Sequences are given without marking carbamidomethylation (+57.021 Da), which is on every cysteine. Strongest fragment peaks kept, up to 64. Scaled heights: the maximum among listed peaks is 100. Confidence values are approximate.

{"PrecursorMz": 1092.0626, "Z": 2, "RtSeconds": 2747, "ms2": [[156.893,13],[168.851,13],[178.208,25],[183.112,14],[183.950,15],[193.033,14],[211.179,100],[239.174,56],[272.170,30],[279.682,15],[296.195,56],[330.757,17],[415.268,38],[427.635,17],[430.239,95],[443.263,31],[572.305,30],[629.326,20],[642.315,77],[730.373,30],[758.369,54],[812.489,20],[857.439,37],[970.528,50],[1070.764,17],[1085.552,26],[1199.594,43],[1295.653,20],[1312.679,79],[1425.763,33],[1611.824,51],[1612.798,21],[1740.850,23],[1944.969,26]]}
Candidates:
* (+26.02)-IVGFEGEILNDISKPDGTPR [90%]
Modifications: an acetaldehyde adduct on the N-terminus; Calculated mass: 2182.1270 Da; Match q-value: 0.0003; Species: Flavobacterium johnsoniae; Precursor neutral mass: 2182.111 Da
Peak assignments: a2 = 211.18, b2 = 239.17, y2 = 272.17, b3 = 296.20, a4 = 415.27, y4 = 430.24, b4 = 443.26, b5 = 572.31, b6 = 629.33, y6 = 642.32, a7 = 730.37, b7 = 758.37, y8 = 857.44, y9 = 970.53, y10 = 1085.55, y11 = 1199.59, y12-NH3 = 1295.65, y12 = 1312.68, y13 = 1425.76, y15 = 1611.82, y18 = 1944.97

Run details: Sample species: Flavobacterium johnsoniae UW101. Recorded for this sample: strain: UW101; material: soluble fraction; extract: SDS-PAGE gel bands, trypsin digest. The proteins were cleaved with trypsin. Measured on Orbitrap Fusion Lumos.